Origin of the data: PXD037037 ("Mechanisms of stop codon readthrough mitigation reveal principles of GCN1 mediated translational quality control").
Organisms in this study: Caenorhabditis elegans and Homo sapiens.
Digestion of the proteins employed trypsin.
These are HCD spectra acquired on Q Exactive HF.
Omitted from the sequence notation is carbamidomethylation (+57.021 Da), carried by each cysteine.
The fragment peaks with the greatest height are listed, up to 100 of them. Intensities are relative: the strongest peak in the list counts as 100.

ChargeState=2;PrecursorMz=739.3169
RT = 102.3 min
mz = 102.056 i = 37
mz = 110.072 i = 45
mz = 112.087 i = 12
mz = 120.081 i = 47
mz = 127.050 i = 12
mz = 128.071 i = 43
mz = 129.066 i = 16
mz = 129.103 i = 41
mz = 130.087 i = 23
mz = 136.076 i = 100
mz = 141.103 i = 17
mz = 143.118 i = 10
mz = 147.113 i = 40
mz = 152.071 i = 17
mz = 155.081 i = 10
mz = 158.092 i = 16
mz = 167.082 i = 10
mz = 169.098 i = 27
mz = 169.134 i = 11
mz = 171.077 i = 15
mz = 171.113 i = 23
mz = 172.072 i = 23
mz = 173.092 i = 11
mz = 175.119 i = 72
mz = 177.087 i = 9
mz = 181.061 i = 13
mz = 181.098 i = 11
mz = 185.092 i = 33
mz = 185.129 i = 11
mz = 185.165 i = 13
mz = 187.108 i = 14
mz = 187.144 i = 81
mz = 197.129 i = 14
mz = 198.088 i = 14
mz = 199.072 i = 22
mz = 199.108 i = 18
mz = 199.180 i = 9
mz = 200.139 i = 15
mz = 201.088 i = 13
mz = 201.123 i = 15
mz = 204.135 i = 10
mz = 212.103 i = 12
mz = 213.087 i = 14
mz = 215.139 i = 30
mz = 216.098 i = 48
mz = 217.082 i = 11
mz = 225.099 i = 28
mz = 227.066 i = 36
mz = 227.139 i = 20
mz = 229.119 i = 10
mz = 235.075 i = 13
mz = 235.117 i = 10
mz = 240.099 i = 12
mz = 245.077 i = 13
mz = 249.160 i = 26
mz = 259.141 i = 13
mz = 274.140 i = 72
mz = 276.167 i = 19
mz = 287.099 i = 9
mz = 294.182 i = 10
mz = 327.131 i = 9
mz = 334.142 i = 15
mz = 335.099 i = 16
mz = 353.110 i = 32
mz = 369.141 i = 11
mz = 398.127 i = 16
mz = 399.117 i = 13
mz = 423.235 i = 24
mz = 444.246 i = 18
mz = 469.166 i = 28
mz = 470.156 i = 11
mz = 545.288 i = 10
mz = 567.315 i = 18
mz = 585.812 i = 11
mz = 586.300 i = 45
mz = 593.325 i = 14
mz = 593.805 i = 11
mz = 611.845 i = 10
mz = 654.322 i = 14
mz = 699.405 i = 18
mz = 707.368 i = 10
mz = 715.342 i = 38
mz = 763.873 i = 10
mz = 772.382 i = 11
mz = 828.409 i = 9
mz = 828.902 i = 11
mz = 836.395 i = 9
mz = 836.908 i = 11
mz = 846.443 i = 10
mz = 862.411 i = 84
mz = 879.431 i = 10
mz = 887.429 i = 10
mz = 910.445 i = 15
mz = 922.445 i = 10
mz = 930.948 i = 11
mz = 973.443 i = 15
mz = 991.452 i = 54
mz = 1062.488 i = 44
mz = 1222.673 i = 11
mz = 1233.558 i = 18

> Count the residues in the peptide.
Peptide length = 12 residues.

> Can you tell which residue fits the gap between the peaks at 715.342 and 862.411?
That is a gap of 147.069, so it matches phenylalanine (F) (residue mass 147.068).

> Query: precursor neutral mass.
1476.619 Da = 2 × (m/z − 1.00728).

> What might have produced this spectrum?
#1 EDGNAEFEYFTR | high

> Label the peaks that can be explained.
136.076 [imm Y], 862.411 [y6], 175.119 [y1], 991.452 [y7], 120.081 [imm F], 586.300 [y4], 1062.488 [y8], 715.342 [y5], 102.056 [a1], 227.066 [b2-H2O], 469.166 [b5-H2O], 423.235 [y3], 276.167 [y2], 1233.558 [y10], 158.092 [y1-NH3], 398.127 [b4-H2O], 973.443 [y7-H2O], 399.117 [b4-NH3], 245.077 [b2], 259.141 [y2-NH3], 112.087 [imm R-NH3], 470.156 [b5-NH3], 217.082 [a2], 287.099 [DGN internal]